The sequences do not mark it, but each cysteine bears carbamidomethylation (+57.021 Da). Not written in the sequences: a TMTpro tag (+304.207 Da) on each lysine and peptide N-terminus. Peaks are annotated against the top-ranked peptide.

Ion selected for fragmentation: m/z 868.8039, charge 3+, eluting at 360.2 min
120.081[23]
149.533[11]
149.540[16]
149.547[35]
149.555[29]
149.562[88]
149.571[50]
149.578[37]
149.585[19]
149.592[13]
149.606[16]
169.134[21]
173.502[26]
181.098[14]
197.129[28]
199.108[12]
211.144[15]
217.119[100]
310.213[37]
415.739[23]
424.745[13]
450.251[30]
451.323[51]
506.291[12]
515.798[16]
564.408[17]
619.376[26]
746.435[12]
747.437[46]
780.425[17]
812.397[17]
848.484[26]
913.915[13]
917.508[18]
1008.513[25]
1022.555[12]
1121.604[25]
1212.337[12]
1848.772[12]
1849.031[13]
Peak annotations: y2+ +PT (217.119) | b3+ +GGS (506.291) | b4+ +L (619.376) | b5+ +Q (747.437) | b6+ +T (848.484) | b7+ +C (1008.513) | b8+ +I (1121.604) | y2-H2O+ (199.108) | internal LPV (310.213) | imm F (120.081)
Hits:
1) GGSLQTCIFEEQPTLPVLLPT - 0.90
Mods: only the fixed ones | Molecular formula: C111[13C]7H191N25[15N]2O36S | Calculated mass: 2603.3841 Da | Intensity explained: 32% | Organism: Mus musculus | Observed mass: 2603.390 Da | Cleavage: one end was not made by the enzyme

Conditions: The sample was obtained from Mus musculus. Digested with trypsin. Acquired on Orbitrap Fusion with HCD.